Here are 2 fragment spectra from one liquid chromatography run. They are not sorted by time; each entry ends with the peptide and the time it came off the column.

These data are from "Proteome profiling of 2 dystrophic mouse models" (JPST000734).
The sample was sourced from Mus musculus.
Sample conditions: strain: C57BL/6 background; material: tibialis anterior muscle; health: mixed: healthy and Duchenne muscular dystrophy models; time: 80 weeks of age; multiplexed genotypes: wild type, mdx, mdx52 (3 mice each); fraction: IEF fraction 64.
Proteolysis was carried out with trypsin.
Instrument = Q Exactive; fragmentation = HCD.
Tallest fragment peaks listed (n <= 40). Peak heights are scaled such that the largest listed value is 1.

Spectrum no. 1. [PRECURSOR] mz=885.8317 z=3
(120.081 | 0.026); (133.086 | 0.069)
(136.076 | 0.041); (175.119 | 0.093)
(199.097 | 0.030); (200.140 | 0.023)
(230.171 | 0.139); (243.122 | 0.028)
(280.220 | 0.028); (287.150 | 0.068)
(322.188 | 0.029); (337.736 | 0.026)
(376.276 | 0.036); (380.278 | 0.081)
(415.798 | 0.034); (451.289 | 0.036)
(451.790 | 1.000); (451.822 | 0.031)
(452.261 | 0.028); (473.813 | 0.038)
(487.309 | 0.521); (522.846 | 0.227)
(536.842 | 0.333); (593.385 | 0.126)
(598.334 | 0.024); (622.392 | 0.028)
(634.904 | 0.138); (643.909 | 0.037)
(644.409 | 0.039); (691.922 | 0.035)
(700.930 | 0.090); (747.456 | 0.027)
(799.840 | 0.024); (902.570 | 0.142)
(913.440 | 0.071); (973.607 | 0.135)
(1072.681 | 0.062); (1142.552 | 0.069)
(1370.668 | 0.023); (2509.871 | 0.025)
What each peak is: 175.119: y1; 322.188: y2; 598.334: y4; 913.440: y7; 1142.552: y9; 337.736: b2++; 902.570: b4; 451.790: b4++; 973.607: b5; 487.309: b5++; 1072.681: b6; 536.842: b6++; 593.385: b7++; 643.909: b8++; 700.930: b9++; 634.904: b8-H2O++; 691.922: b9-H2O++; 120.081: imm(F); 136.076: imm(Y); 230.171: cleaved tag; 644.409: b8++ M+1
Best match: [TMT6plex]-K[TMT6plex]SLDAVITNLTQGEEYLFR
How sure: 0.99
RT: 58.7 min

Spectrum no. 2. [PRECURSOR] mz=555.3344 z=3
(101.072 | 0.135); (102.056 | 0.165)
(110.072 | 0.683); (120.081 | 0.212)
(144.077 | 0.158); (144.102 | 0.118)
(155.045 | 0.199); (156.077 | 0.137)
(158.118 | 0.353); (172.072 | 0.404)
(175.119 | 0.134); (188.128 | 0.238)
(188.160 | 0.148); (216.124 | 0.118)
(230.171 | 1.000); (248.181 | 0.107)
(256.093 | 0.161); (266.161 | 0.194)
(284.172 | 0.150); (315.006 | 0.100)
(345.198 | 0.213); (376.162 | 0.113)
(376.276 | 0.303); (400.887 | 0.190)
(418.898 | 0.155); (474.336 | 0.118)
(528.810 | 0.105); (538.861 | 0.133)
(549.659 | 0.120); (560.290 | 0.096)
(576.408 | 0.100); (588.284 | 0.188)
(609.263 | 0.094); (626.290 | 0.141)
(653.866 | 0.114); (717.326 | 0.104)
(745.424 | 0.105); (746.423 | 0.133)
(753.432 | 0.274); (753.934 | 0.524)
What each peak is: 376.276: y1; 474.336: y4++; 538.861: y5++; 345.198: b1; 588.284: b3; 717.326: b4; 560.290: a3; 549.659: precursor-NH3+++; 102.056: imm(E); 230.171: cleaved tag
Best match: [TMT6plex]-DNEETIK[TMT6plex]K[TMT6plex]
How sure: 0.95
RT: 22.4 min